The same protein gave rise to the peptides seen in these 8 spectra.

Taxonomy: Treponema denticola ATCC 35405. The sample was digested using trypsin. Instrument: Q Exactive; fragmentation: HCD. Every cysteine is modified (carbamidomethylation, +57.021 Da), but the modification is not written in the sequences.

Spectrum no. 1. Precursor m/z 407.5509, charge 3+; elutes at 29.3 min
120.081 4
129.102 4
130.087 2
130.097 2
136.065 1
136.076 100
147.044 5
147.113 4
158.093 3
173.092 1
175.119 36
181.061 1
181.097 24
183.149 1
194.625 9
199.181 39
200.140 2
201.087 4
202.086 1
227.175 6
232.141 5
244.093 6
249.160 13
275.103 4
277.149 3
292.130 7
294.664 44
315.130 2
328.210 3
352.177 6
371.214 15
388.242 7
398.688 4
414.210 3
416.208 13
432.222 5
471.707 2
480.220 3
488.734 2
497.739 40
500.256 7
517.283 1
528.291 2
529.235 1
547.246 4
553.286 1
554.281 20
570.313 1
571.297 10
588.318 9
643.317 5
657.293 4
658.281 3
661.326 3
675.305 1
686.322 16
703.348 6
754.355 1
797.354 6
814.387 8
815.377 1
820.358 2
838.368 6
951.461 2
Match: ILYQDAEGRR
How sure: 99%
Peaks accounted for:
- 175.119: y(1)
- 388.242: y(3)
- 194.625: y(3)^2+
- 517.283: y(4)
- 588.318: y(5)
- 294.664: y(5)^2+
- 703.348: y(6)
- 352.177: y(6)^2+
- 416.208: y(7)^2+
- 497.739: y(8)^2+
- 554.281: y(9)^2+
- 227.175: b(2)
- 158.093: y(1)-17
- 371.214: y(3)-17
- 500.256: y(4)-17
- 570.313: y(5)-18
- 571.297: y(5)-17
- 686.322: y(6)-17
- 814.387: y(7)-17
- 488.734: y(8)-18^2+
- 199.181: a(2)
- 173.092: int AE-28
- 201.087: int AE
- 244.093: int QD
- 292.130: int YQ
- 315.130: int QDA
- 414.210: int AEGR
- 136.076: Y immonium

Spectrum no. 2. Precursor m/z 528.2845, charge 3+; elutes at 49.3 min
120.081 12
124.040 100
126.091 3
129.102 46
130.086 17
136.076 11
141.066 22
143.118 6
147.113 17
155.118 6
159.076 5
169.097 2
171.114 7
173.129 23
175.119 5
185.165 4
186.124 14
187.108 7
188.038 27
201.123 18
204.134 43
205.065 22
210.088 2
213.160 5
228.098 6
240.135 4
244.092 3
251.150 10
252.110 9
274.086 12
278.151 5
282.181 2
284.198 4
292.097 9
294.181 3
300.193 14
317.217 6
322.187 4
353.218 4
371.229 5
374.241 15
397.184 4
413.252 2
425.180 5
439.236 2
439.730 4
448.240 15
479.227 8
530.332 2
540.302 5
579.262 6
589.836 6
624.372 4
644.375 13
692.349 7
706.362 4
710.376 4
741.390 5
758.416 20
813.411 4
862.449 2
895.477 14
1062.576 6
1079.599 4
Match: GM(ox)SLVALHNGGGVGIGK
How sure: 99%
Peaks accounted for:
- 147.113: y(1)
- 204.134: y(2)
- 317.217: y(3)
- 374.241: y(4)
- 530.332: y(6)
- 294.181: y(7)^2+
- 644.375: y(8)
- 758.416: y(9)
- 895.477: y(10)
- 448.240: y(10)^2+
- 1079.599: y(12)
- 540.302: y(12)^2+
- 589.836: y(13)^2+
- 205.065: b(2)
- 292.097: b(3)
- 129.102: y(1)-18
- 130.086: y(1)-17
- 186.124: y(2)-18
- 187.108: y(2)-17
- 300.193: y(3)-17
- 741.390: y(9)-17
- 439.730: y(10)-17^2+
- 1062.576: y(12)-17
- 141.066: b(2)-64
- 228.098: b(3)-64
- 274.086: b(3)-18
- 624.372: b(7)-64
- 284.198: int LVA
- 322.187: int ALH
- 371.229: int SLVA

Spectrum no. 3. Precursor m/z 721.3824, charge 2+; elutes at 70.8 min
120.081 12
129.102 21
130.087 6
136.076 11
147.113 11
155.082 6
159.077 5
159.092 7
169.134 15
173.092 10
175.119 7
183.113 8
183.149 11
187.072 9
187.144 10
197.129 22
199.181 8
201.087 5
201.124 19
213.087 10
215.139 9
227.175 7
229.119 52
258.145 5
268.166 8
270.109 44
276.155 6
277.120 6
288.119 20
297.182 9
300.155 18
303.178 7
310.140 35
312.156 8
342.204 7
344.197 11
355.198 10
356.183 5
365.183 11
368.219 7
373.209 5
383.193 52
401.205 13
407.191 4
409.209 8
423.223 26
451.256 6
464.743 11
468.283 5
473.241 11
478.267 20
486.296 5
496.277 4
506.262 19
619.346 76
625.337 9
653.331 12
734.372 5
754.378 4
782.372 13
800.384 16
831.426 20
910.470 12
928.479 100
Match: LDATLPPDPVFEK
How sure: 99%
Peaks accounted for:
- 147.113: y(1)
- 276.155: y(2)
- 423.223: y(3)
- 619.346: y(5)
- 734.372: y(6)
- 831.426: y(7)
- 928.479: y(8)
- 464.743: y(8)^2+
- 229.119: b(2)
- 300.155: b(3)
- 401.205: b(4)
- 129.102: y(1)-18
- 130.087: y(1)-17
- 258.145: y(2)-18
- 910.470: y(8)-18
- 383.193: b(4)-18
- 496.277: b(5)-18
- 201.124: a(2)
- 373.209: a(4)
- 155.082: int AT-18
- 159.077: int DA-28
- 169.134: int PV-28
- 173.092: int AT
- 187.072: int DA
- 187.144: int TL-28
- 197.129: int PV
- 213.087: int PD
- 215.139: int TL
- 270.109: int DAT-18
- 277.120: int FE
- 288.119: int DAT
- 310.140: int PPD
- 312.156: int DPV
- 344.197: int PVF
- 407.191: int PPDP
- 409.209: int PDPV
- 473.241: int PVFE
- 506.262: int PPDPV
- 653.331: int PPDPVF
- 120.081: F immonium

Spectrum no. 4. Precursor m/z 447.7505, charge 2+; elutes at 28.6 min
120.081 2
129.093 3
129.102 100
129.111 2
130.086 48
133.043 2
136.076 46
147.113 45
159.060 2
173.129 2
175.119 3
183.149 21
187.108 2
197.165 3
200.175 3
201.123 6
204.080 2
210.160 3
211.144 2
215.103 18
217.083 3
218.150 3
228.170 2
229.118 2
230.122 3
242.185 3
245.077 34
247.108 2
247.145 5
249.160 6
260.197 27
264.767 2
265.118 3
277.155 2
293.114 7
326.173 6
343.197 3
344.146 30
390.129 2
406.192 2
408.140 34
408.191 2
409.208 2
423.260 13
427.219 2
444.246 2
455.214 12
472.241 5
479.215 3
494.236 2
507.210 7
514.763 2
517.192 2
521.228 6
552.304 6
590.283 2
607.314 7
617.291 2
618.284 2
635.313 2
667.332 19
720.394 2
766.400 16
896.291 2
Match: KVDEYLK
How sure: 99%
Peaks accounted for:
- 147.113: y(1)
- 260.197: y(2)
- 423.260: y(3)
- 552.304: y(4)
- 667.332: y(5)
- 766.400: y(6)
- 228.170: b(2)
- 343.197: b(3)
- 472.241: b(4)
- 129.102: y(1)-18
- 130.086: y(1)-17
- 242.185: y(2)-18
- 210.160: b(2)-18
- 211.144: b(2)-17
- 326.173: b(3)-17
- 455.214: b(4)-17
- 617.291: b(5)-18
- 618.284: b(5)-17
- 200.175: a(2)
- 444.246: a(4)
- 187.108: int VD-28
- 215.103: int VD
- 217.083: int DE-28
- 245.077: int DE
- 249.160: int YL-28
- 265.118: int EY-28
- 277.155: int YL
- 293.114: int EY
- 344.146: int VDE
- 390.129: int DEY-18
- 408.140: int DEY
- 507.210: int VDEY
- 521.228: int DEYL
- 136.076: Y immonium

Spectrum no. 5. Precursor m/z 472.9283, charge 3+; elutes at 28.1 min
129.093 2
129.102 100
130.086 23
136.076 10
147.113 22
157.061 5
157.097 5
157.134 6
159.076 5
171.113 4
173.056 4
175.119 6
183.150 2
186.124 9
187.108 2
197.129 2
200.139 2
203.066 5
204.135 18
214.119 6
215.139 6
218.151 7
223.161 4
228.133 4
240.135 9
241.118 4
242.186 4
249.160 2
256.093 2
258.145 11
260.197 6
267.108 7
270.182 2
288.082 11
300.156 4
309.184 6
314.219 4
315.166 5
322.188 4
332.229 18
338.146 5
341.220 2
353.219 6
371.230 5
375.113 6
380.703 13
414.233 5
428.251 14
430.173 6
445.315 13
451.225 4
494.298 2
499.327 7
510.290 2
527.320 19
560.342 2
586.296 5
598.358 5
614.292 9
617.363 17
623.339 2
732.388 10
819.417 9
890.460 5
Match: KELGVASDGDLKGK
How sure: 99%
Peaks accounted for:
- 147.113: y(1)
- 204.135: y(2)
- 332.229: y(3)
- 445.315: y(4)
- 223.161: y(4)^2+
- 560.342: y(5)
- 617.363: y(6)
- 309.184: y(6)^2+
- 732.388: y(7)
- 819.417: y(8)
- 890.460: y(9)
- 258.145: b(2)
- 371.230: b(3)
- 428.251: b(4)
- 527.320: b(5)
- 598.358: b(6)
- 129.102: y(1)-18
- 130.086: y(1)-17
- 186.124: y(2)-18
- 187.108: y(2)-17
- 314.219: y(3)-18
- 240.135: b(2)-18
- 241.118: b(2)-17
- 353.219: b(3)-18
- 510.290: b(5)-17
- 499.327: a(5)
- 157.097: int GV
- 159.076: int AS
- 171.113: int LG
- 173.056: int DG
- 203.066: int SD
- 228.133: int GVA
- 242.186: int LK
- 270.182: int LGV
- 288.082: int DGD
- 300.156: int ELG
- 315.166: int GVAS
- 341.220: int LGVA
- 375.113: int SDGD
- 414.233: int GDLK
Probably co-isolated: LAHEYLAK, charge 2, m/z 472.76; its peaks: y(2) 218.151, b(3) 322.188, y(4) 494.298, b(5) 614.292, y(5) 623.339

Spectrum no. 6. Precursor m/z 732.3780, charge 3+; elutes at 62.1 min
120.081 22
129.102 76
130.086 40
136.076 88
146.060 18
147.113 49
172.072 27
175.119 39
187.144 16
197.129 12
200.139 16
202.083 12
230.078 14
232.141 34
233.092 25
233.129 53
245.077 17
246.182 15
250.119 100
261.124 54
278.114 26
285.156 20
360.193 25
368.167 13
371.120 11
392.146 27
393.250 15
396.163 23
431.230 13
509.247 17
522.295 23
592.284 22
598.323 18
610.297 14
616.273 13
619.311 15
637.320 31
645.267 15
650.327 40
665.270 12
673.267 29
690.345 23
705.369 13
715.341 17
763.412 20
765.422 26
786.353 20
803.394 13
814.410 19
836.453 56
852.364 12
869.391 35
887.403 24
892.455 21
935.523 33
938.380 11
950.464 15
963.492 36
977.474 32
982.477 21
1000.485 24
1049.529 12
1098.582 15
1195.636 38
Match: NYSNGHITIPYVAKDEFVK
How sure: 99%
Peaks accounted for:
- 147.113: y(1)
- 246.182: y(2)
- 393.250: y(3)
- 197.129: y(3)^2+
- 522.295: y(4)
- 637.320: y(5)
- 765.422: y(6)
- 836.453: y(7)
- 935.523: y(8)
- 1098.582: y(9)
- 1195.636: y(10)
- 598.323: y(10)^2+
- 278.114: b(2)
- 673.267: b(6)
- 786.353: b(7)
- 887.403: b(8)
- 1000.485: b(9)
- 129.102: y(1)-18
- 130.086: y(1)-17
- 619.311: y(5)-18
- 869.391: b(8)-18
- 982.477: b(9)-18
- 250.119: a(2)
- 172.072: int NG
- 200.139: int AK
- 202.083: int SN
- 233.129: int PY-28
- 245.077: int DE
- 261.124: int PY
- 360.193: int PYV
- 392.146: int DEF
- 396.163: int SNGH
- 431.230: int PYVA
- 120.081: F immonium
- 136.076: Y immonium

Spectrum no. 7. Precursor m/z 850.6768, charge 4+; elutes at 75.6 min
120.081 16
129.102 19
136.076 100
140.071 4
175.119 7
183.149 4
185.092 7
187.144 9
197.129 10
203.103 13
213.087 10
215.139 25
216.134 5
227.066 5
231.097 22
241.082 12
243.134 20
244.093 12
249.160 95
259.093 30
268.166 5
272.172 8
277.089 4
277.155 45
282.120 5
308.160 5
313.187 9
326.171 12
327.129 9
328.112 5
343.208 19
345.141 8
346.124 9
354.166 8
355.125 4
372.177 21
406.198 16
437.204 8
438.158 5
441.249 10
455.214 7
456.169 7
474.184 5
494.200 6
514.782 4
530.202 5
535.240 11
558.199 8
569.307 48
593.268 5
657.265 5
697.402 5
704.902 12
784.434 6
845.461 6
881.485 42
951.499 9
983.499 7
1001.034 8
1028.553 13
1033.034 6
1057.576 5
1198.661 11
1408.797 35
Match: YLEELTEDQTLVM(ox)ESGHPLGLFPSKPEAPR
How sure: 99%
Peaks accounted for:
- 175.119: y(1)
- 272.172: y(2)
- 343.208: y(3)
- 569.307: y(5)
- 697.402: y(6)
- 784.434: y(7)
- 881.485: y(8)
- 441.249: y(8)^2+
- 1028.553: y(9)
- 514.782: y(9)^2+
- 1198.661: y(11)
- 1408.797: y(13)
- 704.902: y(13)^2+
- 845.461: y(16)^2+
- 983.499: y(18)^2+
- 1033.034: y(19)^2+
- 277.155: b(2)
- 406.198: b(3)
- 535.240: b(4)
- 951.499: y(18)-64^2+
- 1001.034: y(19)-64^2+
- 249.160: a(2)
- 185.092: int PS
- 187.144: int LT-28
- 197.129: int LT-18
- 203.103: int TE-28
- 213.087: int TE-18
- 215.139: int LT
- 216.134: int SK
- 231.097: int TE
- 241.082: int EE-18
- 243.134: int LE
- 244.093: int DQ
- 259.093: int EE
- 268.166: int PLG
- 282.120: int SGH
- 313.187: int PSK
- 327.129: int DQT-18
- 345.141: int DQT
- 346.124: int TED
- 354.166: int LEE-18
- 372.177: int LEE
- 474.184: int TEDQ
- 120.081: F immonium
- 136.076: Y immonium

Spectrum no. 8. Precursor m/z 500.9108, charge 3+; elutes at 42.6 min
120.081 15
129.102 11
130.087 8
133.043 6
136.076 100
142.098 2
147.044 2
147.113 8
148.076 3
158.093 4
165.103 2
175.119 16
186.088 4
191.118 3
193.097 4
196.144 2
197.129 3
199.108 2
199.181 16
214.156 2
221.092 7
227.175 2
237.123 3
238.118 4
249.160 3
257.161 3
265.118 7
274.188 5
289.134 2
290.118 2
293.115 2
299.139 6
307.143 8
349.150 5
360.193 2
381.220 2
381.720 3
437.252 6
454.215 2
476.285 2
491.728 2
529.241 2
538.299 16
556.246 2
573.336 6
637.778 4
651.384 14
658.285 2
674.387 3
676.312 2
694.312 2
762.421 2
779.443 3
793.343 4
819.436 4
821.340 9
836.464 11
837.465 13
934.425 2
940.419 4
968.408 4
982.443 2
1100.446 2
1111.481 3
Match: LLYENREEFCK
How sure: 99%
Peaks accounted for:
- 147.113: y(1)
- 307.143: y(2)
- 454.215: y(3)
- 982.443: y(7)
- 491.728: y(7)^2+
- 1111.481: y(8)
- 556.246: y(8)^2+
- 637.778: y(9)^2+
- 694.312: y(10)^2+
- 227.175: b(2)
- 129.102: y(1)-18
- 130.087: y(1)-17
- 289.134: y(2)-18
- 290.118: y(2)-17
- 199.181: a(2)
- 265.118: int YE-28
- 293.115: int YE
- 120.081: F immonium
- 133.043: C(cam) immonium
- 136.076: Y immonium
Probably co-isolated: YGQLTYVR, charge 2, m/z 500.27; its peaks: y(1) 175.119, b(2) 221.092, y(2) 274.188, b(3) 349.150, y(3) 437.252, y(4) 538.299, y(5) 651.384, y(6) 779.443, y(7) 836.464

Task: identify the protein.
Urocanate hydratase (hutU, Q73JG9).

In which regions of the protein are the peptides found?
LDATLPPDPVFEK (15-27), YLEELTEDQTLVMESGHPLGLFPSKPEAPR (147-176), KELGVASDGDLKGK (235-248), KVDEYLK (305-311), LLYENREEFCK (368-378), ILYQDAEGRR (507-516), GMSLVALHNGGGVGIGK (578-594), NYSNGHITIPYVAKDEFVK (647-665).

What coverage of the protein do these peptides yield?
Coverage 18% (121/674 residues).